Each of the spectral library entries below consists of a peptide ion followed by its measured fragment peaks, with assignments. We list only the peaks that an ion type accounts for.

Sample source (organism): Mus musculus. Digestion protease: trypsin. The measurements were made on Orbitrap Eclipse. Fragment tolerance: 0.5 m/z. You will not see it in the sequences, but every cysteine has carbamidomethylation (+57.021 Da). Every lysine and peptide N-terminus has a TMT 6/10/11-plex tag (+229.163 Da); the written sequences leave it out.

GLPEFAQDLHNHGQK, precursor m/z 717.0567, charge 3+
[287.23,443] b1; [372.27,565] a2; [376.28,688] y1; [400.32,761] b2; [401.26,274] b2 M+1
[504.40,322] y2; [532.16,346] y7 2+; [544.62,276] b8 2+; [561.33,999] y3; [562.41,454] y3 M+1
[626.40,496] b4; [698.44,623] y4; [726.87,264] b11 2+; [773.51,434] b5; [812.40,419] y5
[844.43,265] b6; [1087.57,645] b8; [1088.49,492] b8 M+1; [1200.70,317] b9
Match confidence: 99%

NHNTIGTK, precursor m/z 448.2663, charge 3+
[241.06,260] b2 2+; [298.17,688] b3 2+; [339.82,472] b4-H2O 2+; [344.23,313] b1; [348.80,298] b4 2+
[376.28,268] y1; [453.25,155] a2; [477.32,154] y2; [481.27,532] b2; [482.28,89] b2 M+1
[516.35,96] y3-H2O; [534.41,999] y3; [535.39,153] y3 M+1; [595.34,97] b3; [596.47,35] b3 M+1
[647.45,224] y4; [648.51,55] y4 M+1; [696.34,47] b4; [748.47,56] y5
Match confidence: 99%

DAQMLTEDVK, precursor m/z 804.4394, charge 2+
[345.15,791] b1; [376.27,790] y1; [377.29,254] y1 M+1; [388.26,251] a2; [416.21,421] b2
[475.39,984] y2; [476.45,129] y2 M+1; [516.29,229] a3; [544.43,999] b3; [590.34,280] y3
[647.38,275] a4; [675.32,744] b4; [719.35,199] y4; [788.36,486] b5; [795.65,245] parent-H2O 2+
[820.49,424] y5; [861.51,181] a6; [889.57,235] b6; [933.55,297] y6; [1018.47,160] b7
[1064.65,237] y7; [1133.55,912] b8; [1232.59,258] b9; [1263.64,181] y9
Match confidence: 99%